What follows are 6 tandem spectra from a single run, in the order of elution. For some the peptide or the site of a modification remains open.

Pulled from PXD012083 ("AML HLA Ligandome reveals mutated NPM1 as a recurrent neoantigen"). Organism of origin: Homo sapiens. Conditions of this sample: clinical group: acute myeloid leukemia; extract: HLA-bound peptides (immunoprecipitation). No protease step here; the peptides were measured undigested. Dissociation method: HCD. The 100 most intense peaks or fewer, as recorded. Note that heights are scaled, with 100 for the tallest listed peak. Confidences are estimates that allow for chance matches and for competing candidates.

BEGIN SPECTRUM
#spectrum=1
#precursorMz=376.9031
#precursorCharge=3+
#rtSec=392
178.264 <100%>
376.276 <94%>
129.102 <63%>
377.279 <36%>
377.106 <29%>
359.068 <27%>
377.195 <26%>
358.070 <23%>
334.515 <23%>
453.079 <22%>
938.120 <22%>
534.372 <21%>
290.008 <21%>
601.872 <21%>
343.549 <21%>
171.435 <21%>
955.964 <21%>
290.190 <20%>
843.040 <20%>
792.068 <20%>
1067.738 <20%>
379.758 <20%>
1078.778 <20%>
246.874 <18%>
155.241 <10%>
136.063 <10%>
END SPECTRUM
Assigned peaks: nothing assigned
Proposed sequence: none found
Precursor neutral mass: 1127.687 Da

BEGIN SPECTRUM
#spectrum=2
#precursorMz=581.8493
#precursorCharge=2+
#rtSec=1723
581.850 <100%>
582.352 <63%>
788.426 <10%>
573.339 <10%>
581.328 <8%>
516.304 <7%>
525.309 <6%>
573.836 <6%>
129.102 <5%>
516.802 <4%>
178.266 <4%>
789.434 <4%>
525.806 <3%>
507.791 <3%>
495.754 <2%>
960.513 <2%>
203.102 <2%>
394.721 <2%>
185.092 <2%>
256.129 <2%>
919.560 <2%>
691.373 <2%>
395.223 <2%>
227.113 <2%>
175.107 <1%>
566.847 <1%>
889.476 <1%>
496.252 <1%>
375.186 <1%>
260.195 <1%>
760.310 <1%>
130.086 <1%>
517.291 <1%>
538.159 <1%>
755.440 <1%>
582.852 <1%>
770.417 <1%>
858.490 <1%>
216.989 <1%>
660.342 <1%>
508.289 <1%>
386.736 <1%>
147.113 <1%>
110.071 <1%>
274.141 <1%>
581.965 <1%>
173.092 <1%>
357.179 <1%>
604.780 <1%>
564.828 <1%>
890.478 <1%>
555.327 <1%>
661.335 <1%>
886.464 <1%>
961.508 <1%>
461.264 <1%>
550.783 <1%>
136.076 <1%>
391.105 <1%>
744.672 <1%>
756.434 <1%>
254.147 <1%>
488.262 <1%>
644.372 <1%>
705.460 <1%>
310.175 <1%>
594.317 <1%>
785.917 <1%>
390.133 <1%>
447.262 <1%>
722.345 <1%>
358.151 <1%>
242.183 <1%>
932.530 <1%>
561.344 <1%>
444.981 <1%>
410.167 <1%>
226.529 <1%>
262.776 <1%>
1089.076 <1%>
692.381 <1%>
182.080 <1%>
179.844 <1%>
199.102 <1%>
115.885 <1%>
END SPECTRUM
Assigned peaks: nothing assigned
Proposed sequence: unknown
Precursor neutral mass: 1161.684 Da

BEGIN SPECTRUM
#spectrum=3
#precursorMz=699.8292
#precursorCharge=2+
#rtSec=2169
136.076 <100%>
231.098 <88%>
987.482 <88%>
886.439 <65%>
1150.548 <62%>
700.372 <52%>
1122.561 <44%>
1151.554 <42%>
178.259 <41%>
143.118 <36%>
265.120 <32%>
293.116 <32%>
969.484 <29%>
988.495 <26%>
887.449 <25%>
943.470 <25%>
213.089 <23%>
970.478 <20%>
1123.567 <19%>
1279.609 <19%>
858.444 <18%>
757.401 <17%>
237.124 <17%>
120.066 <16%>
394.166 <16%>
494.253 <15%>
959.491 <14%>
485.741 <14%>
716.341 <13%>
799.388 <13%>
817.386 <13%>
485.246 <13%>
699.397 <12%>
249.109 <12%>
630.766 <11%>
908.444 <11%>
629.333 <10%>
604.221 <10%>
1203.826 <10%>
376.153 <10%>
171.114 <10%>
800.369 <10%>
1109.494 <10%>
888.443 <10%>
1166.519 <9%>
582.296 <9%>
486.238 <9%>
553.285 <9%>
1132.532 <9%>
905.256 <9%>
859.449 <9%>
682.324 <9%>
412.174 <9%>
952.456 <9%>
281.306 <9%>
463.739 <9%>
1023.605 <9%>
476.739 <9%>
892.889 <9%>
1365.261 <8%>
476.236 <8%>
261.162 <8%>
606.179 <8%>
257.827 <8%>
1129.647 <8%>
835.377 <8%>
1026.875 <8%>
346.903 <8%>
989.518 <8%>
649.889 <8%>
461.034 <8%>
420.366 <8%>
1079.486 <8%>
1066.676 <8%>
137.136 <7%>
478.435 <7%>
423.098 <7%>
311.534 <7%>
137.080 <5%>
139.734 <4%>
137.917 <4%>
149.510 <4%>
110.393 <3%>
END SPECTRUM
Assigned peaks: 136.076 is imm. Y; 231.098 is y2-H2O; 987.482 is b9; 886.439 is b8; 1150.548 is b10; 1122.561 is a10; 1151.554 is b10 13C; 143.118 is a2; 265.120 is int. TY; 293.116 is int. YE; 969.484 is b9-H2O; 887.449 is b8 13C; 1123.567 is a10 13C; 1279.609 is b11; 858.444 is a8; 757.401 is b7; 237.124 is int. TY-CO; 120.066 is y1; 394.166 is y3-H2O; 494.253 is b9++; 959.491 is a9; 485.741 is b9-NH3++; 485.246 is b9-H2O++; 249.109 is y2; 629.333 is b6; 171.114 is b2; 486.238 is b9-NH3++ 13C; 1132.532 is b10-H2O; 859.449 is a8 13C; 412.174 is y3; 137.080 is imm. Y 13C
Proposed sequence: GLSTRNQETYET - very high, 98%
Calculated mass: 1397.6423 Da; Precursor error: +1.1 ppm; Organism: Homo sapiens; Precursor neutral mass: 1397.644 Da

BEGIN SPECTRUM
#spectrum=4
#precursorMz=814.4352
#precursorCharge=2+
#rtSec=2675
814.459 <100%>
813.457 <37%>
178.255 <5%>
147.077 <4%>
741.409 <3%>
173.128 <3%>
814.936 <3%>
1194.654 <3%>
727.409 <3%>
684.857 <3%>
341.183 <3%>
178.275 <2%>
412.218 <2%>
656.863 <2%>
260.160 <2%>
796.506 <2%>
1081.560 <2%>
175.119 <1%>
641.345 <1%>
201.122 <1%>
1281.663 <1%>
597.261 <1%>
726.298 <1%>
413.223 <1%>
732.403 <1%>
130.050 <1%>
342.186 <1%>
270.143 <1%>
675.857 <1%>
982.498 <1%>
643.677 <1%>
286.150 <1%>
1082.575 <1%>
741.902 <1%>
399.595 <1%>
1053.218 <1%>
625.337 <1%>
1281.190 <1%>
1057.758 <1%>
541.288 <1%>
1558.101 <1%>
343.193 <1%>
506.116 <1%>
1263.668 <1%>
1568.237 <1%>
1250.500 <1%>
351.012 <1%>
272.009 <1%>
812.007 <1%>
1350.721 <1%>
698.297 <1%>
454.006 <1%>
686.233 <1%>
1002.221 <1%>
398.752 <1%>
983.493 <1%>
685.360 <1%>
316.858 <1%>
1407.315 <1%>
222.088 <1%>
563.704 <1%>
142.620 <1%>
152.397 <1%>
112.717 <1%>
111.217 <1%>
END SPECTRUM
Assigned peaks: 147.077 is y1; 741.409 is b14++; 173.128 is a2; 1194.654 is b11; 684.857 is b13++; 656.863 is y12++; 260.160 is y2; 1081.560 is b10; 641.345 is b12++; 201.122 is b2; 1281.663 is b12; 597.261 is b6; 726.298 is b7; 732.403 is b14-H2O++; 130.050 is y1-NH3; 675.857 is b13-H2O++; 982.498 is b9; 541.288 is b10++; 1263.668 is b12-H2O; 1350.721 is b13-H2O; 983.493 is b9 13C; 685.360 is b13++ 13C
Proposed sequence: SLDSGHEKKVISSLQ - very high, 99%
Calculated mass: 1626.8577 Da; Precursor error: -1.1 ppm; Precursor neutral mass: 1626.856 Da

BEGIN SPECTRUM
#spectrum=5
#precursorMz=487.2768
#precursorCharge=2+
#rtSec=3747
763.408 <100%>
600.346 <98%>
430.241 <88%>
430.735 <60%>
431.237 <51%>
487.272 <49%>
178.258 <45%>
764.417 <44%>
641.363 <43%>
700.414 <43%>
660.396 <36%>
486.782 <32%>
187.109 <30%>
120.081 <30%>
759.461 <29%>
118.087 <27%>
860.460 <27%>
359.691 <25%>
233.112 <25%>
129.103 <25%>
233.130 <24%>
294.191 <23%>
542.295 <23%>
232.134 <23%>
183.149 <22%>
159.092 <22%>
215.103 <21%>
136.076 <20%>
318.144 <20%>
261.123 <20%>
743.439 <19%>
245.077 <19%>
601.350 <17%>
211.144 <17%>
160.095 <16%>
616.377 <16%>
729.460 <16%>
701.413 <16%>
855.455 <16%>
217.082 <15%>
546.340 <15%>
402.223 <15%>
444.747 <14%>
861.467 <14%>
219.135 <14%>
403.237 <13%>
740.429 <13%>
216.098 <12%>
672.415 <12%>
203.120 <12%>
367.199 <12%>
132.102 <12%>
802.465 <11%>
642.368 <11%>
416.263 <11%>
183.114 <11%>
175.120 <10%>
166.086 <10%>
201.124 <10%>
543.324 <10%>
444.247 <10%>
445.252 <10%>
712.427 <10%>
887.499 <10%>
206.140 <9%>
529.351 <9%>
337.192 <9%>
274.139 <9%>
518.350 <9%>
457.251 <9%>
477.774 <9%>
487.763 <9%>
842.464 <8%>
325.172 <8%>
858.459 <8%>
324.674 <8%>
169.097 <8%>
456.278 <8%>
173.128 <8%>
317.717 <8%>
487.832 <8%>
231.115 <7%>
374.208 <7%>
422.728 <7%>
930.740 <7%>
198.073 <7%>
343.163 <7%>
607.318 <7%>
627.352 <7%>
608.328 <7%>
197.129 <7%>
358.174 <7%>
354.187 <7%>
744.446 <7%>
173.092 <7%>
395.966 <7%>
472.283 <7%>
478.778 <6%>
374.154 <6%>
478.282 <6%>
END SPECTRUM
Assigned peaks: 763.408 is y7; 600.346 is y6; 430.241 is y4; 430.735 is y8++; 431.237 is y8++ 13C; 764.417 is y7 13C; 641.363 is b6; 860.460 is y8; 183.149 is a2; 136.076 is imm. Y; 318.144 is int. PYG; 601.350 is y6 13C; 211.144 is b2; 861.467 is y8 13C; 642.368 is b6 13C; 175.120 is y1; 543.324 is y5; 374.208 is b3
Proposed sequence: LPYGLPTGR - very high, 98%
Calculated mass: 972.5393 Da; Precursor error: -0.2 ppm; Organism: Homo sapiens; Precursor neutral mass: 972.539 Da

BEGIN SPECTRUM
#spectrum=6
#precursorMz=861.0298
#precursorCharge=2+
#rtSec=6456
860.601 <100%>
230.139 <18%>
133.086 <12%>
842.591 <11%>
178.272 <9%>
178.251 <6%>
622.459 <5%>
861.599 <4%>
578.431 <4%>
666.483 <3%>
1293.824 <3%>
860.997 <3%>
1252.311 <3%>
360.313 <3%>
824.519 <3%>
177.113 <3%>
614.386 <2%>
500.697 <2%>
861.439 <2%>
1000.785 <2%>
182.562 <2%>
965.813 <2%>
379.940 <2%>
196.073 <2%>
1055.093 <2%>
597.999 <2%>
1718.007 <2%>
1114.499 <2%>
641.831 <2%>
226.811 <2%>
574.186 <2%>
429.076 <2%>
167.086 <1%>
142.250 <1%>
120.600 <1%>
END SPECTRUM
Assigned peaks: nothing assigned
Proposed sequence: no reliable match
Precursor neutral mass: 1720.045 Da